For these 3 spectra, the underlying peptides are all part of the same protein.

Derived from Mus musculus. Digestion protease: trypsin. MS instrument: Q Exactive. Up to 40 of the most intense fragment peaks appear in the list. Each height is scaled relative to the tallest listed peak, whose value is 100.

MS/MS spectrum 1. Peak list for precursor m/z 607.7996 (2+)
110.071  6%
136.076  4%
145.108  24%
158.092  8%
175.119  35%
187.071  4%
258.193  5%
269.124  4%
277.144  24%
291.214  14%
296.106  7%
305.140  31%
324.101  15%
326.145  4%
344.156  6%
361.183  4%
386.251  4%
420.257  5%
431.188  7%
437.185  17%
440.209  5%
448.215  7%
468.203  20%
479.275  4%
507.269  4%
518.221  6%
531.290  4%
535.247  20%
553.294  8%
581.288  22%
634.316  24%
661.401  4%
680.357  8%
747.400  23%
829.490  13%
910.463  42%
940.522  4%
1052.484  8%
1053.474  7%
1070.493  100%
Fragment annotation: 136.076 imm(Y); 145.108 whole tag; 158.092 y(1)-NH3; 175.119 y(1); 187.071 GE internal; 277.144 a(1); 305.140 b(1); 344.156 y(3)-NH3; 361.183 y(3); 431.188 y(4)-NH3; 440.209 a(2); 448.215 y(4); 468.203 b(2); 518.221 y(5)-NH3; 535.247 y(5); 553.294 a(3); 581.288 b(3); 634.316 y(6); 680.357 b(4); 747.400 y(7); 910.463 y(8)
ID: [+144.1021]-C[+57.0215]YLVSSGER
How sure: very high

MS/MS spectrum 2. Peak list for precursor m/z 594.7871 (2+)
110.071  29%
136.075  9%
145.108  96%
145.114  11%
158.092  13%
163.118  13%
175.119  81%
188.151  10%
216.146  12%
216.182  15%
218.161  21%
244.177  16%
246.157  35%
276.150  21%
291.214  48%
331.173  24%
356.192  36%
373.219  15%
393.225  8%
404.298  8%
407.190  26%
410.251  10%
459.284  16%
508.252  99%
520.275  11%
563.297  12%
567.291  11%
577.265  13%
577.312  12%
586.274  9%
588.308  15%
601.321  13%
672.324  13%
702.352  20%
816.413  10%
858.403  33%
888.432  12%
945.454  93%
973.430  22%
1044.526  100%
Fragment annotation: 110.071 imm(H); 145.108 whole tag; 158.092 y(1)-NH3; 175.119 y(1); 188.151 a(1); 216.146 b(1); 331.173 b(2); 586.274 precursor-NH3^2; 672.324 y(5); 858.403 y(6); 973.430 y(7)
ID: [+144.1021]-ADWC[+57.0215]ISHR
How sure: very high

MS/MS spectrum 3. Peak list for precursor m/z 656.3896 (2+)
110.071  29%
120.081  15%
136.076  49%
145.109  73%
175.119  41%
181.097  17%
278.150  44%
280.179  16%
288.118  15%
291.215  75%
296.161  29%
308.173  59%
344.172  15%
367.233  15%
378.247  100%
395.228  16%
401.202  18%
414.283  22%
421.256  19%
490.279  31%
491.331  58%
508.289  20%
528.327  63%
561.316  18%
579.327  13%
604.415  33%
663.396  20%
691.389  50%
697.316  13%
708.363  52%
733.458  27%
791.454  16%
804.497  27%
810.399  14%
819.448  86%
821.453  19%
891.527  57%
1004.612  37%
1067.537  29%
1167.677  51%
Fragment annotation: 136.076 imm(Y); 145.109 whole tag; 280.179 a(1); 288.118 SAE internal; 291.215 y(1); 308.173 b(1); 367.233 y(5)^2; 378.247 y(2); 401.202 LSAE internal; 421.256 b(2); 490.279 b(3)-H2O; 491.331 y(3); 508.289 b(3); 561.316 b(4)-H2O; 579.327 b(4); 604.415 y(4); 708.363 b(5); 733.458 y(5); 804.497 y(6); 821.453 b(6); 891.527 y(7); 1004.612 y(8)
ID: [+144.1021]-YLSAEILSK[+144.1021]
How sure: very high

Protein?
Regulator of G-protein signaling 22 (Rgs22, G3UYX5).

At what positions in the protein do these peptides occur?
ADWCISHR (393-400), CYLVSSGER (454-462), YLSAEILSK (463-471).

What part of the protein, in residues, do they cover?
2% coverage, from 26 of 1258 residues.